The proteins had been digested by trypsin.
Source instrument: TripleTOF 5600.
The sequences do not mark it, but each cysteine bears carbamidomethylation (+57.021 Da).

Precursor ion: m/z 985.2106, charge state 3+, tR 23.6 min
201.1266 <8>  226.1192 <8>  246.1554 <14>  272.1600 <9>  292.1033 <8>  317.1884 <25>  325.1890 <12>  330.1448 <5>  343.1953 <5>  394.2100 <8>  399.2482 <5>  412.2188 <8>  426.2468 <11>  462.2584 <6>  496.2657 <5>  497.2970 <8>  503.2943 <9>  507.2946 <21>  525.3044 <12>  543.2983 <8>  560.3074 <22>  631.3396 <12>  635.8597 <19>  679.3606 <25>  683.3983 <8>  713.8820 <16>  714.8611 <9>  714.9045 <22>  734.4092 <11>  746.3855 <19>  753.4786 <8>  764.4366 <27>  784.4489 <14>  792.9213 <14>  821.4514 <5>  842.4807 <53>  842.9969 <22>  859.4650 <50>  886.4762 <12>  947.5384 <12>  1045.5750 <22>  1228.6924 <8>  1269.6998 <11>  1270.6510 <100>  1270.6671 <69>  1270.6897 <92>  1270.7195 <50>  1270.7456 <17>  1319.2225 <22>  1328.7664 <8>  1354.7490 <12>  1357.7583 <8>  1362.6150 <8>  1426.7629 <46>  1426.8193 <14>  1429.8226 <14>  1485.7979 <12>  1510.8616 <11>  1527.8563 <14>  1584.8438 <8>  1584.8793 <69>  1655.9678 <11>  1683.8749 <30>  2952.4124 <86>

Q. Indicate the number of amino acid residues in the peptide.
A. Residues: 30.

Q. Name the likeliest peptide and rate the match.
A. TVAATVFTRPEIAAVGVPQSVIDAGSVAAR, almost certain, 99%

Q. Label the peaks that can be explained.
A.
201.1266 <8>[b2]  226.1192 <8>[internal PQ]  246.1554 <14>[y2]  272.1600 <9>[b3]  292.1033 <8>[none]  317.1884 <25>[y3]  325.1890 <12>[b4-H2O]  330.1448 <5>[none]  343.1953 <5>[b4]  394.2100 <8>[none]  399.2482 <5>[none]  412.2188 <8>[internal VPQS]  426.2468 <11>[none]  462.2584 <6>[none]  496.2657 <5>[none]  497.2970 <8>[none]  503.2943 <9>[y5]  507.2946 <21>[none]  525.3044 <12>[b6-H2O]  543.2983 <8>[y6-NH3]  560.3074 <22>[y6]  631.3396 <12>[y7]  635.8597 <19>[none]  679.3606 <25>[none]  683.3983 <8>[none]  713.8820 <16>[y15 2+]  714.8611 <9>[none]  714.9045 <22>[b14 2+]  734.4092 <11>[none]  746.3855 <19>[y8]  753.4786 <8>[none]  764.4366 <27>[b15 2+]  784.4489 <14>[none]  792.9213 <14>[none]  821.4514 <5>[none]  842.4807 <53>[b17 2+]  842.9969 <22>[none]  859.4650 <50>[y9]  886.4762 <12>[none]  947.5384 <12>[b9]  1045.5750 <22>[y11]  1228.6924 <8>[none]  1269.6998 <11>[b26 2+]  1270.6510 <100>[none]  1270.6671 <69>[y13]  1270.6897 <92>[none]  1270.7195 <50>[none]  1270.7456 <17>[none]  1319.2225 <22>[b27 2+]  1328.7664 <8>[none]  1354.7490 <12>[b28 2+]  1357.7583 <8>[b13]  1362.6150 <8>[none]  1426.7629 <46>[y15]  1426.8193 <14>[none]  1429.8226 <14>[none]  1485.7979 <12>[none]  1510.8616 <11>[none]  1527.8563 <14>[b15]  1584.8438 <8>[none]  1584.8793 <69>[b16]  1655.9678 <11>[none]  1683.8749 <30>[none]  2952.4124 <86>[none]

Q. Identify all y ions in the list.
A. y2, y3, y5, y6, y7, y8, y9, y11, y13 and y15.